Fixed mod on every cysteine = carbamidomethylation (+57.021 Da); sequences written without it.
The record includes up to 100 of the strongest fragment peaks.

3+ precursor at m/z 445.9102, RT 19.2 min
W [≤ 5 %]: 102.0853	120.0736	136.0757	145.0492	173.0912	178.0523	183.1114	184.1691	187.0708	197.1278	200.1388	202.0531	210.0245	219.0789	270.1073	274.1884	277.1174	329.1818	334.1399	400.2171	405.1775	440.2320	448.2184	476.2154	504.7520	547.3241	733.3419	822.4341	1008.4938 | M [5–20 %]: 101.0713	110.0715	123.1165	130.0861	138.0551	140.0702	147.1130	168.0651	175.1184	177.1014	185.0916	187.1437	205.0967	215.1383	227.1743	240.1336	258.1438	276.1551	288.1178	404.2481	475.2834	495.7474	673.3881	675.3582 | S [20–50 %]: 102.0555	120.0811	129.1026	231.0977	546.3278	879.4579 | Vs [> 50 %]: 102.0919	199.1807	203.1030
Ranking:
1. IITEGFEAAKEK, 99%
Calculated mass: 1334.7082 Da
Explained intensity: 50%
Backbone bonds with an ion: 10 of 11
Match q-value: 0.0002
Protein: T-complex protein 1 subunit zeta (Cct6a, P80317)
Precursor neutral mass: 1334.709 Da
Stretches of unproven order: none
Ion assignments: 102.0555 -> imm(E); 120.0811 -> imm(F); 129.1026 -> y1-H2O; 130.0861 -> y1-NH3; 147.1130 -> y1; 199.1807 -> a2; 227.1743 -> b2; 258.1438 -> y2-H2O; 270.1073 -> internal TEG-H2O; 276.1551 -> y2; 288.1178 -> internal TEG; 329.1818 -> y6-H2O 2+; 334.1399 -> internal EGF; 400.2171 -> internal EAAK; 404.2481 -> y3; 405.1775 -> internal GFEA; 440.2320 -> y8 2+; 475.2834 -> y4; 495.7474 -> y9-H2O 2+; 504.7520 -> y9 2+; 546.3278 -> y5; 675.3582 -> y6; 822.4341 -> y7; 879.4579 -> y8; 1008.4938 -> y9

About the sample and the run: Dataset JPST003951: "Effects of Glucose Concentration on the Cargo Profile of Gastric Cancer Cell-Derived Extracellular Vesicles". Origin (species): Mus musculus. The sample: strain: GAN-KP gastric cancer cells; material: extracellular vesicles from conditioned medium. The protease here was trypsin. Instrument for these spectra: Q Exactive.